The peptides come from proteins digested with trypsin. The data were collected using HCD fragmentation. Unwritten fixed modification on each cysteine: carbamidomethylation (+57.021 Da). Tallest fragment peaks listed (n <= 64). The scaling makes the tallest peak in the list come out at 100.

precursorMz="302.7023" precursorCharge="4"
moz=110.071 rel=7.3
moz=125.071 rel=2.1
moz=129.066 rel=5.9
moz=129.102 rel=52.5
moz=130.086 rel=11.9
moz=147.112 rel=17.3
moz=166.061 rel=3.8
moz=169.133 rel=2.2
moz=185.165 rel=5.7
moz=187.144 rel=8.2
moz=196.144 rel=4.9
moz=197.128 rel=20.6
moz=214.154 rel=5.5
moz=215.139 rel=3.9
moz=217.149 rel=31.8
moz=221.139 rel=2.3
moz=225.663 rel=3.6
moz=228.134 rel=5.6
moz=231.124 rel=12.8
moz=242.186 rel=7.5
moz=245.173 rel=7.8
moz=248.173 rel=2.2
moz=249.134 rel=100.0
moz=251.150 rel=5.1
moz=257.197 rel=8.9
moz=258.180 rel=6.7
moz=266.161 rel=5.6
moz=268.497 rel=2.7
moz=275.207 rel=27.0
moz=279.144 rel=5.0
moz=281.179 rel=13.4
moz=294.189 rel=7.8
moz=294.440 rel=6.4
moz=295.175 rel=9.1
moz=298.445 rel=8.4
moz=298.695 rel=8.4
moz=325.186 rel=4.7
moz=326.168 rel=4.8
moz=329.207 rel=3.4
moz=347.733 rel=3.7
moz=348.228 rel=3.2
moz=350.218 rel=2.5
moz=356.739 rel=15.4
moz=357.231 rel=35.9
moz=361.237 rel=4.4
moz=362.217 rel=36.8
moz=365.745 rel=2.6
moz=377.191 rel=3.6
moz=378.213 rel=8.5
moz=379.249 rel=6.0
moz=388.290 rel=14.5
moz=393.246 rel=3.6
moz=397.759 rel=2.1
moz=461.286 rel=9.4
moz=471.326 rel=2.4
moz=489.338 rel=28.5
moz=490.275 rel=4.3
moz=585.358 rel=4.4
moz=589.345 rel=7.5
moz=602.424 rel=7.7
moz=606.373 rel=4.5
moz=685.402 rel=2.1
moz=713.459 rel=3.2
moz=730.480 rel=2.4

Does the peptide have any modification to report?
No.

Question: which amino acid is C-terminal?
It is lysine (K).

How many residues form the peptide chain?
10 residues.

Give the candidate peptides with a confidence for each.
KHLVQITIKK
Certainty: very high
Other candidates: none

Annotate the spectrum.
110.071 is Imm-H; 125.071 is b2-NH3++; 129.102 is y1-H2O; 130.086 is y1-NH3; 147.112 is y1; 187.144 is int IT-CO; 197.128 is int IT-H2O; 215.139 is int IT; 228.134 is int VQ; 242.186 is int IK; 245.173 is y4++; 249.134 is b2-NH3; 251.150 is int HL; 257.197 is y2-H2O; 258.180 is y2-NH3; 266.161 is b2; 275.207 is y2; 295.175 is b5-NH3++; 298.445 is p-NH3++++; 298.695 is p-NH3++++ 13C; 350.218 is int HLV; 356.739 is y6-H2O++; 357.231 is y6-NH3++; 361.237 is b3-H2O; 362.217 is b3-NH3; 365.745 is y6++; 379.249 is b3; 388.290 is y3; 461.286 is b4-NH3; 471.326 is y4-H2O; 489.338 is y4; 589.345 is b5-NH3; 602.424 is y5; 606.373 is b5; 713.459 is y6-NH3; 730.480 is y6

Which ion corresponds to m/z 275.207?
m/z 275.207 is identified as y2, representing the last 2 residues (KK), charge 1+.

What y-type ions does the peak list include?
y1, y2, y3, y4, y5 and y6.

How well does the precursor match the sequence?
Computed m/z 302.7026, giving -0.9 ppm error.

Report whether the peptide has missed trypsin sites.
The missed-cleavage count is 2, with no cut after K1 and K9.